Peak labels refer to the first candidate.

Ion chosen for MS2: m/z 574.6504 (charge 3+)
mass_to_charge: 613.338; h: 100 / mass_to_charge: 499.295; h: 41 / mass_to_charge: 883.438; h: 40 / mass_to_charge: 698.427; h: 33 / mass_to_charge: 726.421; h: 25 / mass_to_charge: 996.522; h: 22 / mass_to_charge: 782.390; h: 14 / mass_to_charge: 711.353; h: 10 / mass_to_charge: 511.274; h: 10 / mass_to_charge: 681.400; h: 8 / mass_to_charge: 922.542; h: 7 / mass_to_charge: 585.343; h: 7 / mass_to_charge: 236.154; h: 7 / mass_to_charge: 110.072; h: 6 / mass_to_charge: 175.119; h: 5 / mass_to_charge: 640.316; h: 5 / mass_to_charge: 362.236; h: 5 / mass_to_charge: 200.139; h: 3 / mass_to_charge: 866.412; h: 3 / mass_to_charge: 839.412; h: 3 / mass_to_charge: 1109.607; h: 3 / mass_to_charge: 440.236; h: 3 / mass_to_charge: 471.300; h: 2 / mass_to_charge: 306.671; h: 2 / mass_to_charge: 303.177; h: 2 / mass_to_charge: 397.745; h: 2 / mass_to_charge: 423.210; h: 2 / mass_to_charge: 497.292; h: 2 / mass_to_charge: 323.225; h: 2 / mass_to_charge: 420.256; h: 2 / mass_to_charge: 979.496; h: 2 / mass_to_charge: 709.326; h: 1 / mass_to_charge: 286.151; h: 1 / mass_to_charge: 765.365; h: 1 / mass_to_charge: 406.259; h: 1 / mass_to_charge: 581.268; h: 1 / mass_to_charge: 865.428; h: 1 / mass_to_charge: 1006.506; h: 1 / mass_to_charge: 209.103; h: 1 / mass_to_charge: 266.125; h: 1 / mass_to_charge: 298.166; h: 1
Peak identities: y1 at 175.119 | y2 at 303.177 | y3 at 440.236 | y4 at 511.274 | y5 at 640.316 | y6 at 711.353 | y7 at 782.390 | y8 at 883.438 | y9 at 996.522 | y10 at 1109.607 | b1 at 362.236 | b2 at 499.295 | b3 at 613.338 | b4 at 726.421 | b5^2 at 420.256 | y2-NH3 at 286.151 | y3-NH3 at 423.210 | y7-NH3 at 765.365 | y8-H2O at 865.428 | y8-NH3 at 866.412 | y9-NH3 at 979.496 | b3-H2O^2 at 298.166 | b6-H2O at 922.542 | b7-H2O^2 at 497.292 | a2 at 471.300 | a3 at 585.343 | a4 at 698.427 | internal-AH at 209.103 | internal-HQ at 266.125 | immonium H at 110.072
Leading candidate: (tmtpro)-GHNIITAAEAHQR (very high, 99%)
Monoisotopic mass: 1720.9294 Da
Mass error: +0.0 ppm
Backbone bonds with an ion: 12 of 12
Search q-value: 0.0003
Protein match: RING-type E3 ubiquitin transferase (TRIM72, A0A9F5J0R4)
Position in protein: 121-133

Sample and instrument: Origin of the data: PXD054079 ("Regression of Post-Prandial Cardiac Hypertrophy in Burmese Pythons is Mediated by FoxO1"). Derived from Python bivittatus. Sample conditions: material: heart ventricle tissue; mixed: pooled feeding timepoints (TMT multiplex). Proteins were subjected to digestion with trypsin. The spectra were recorded on Q Exactive HF-X. Multiply charged fragments may be listed at their singly charged m/z, since the data were charge-deconvoluted.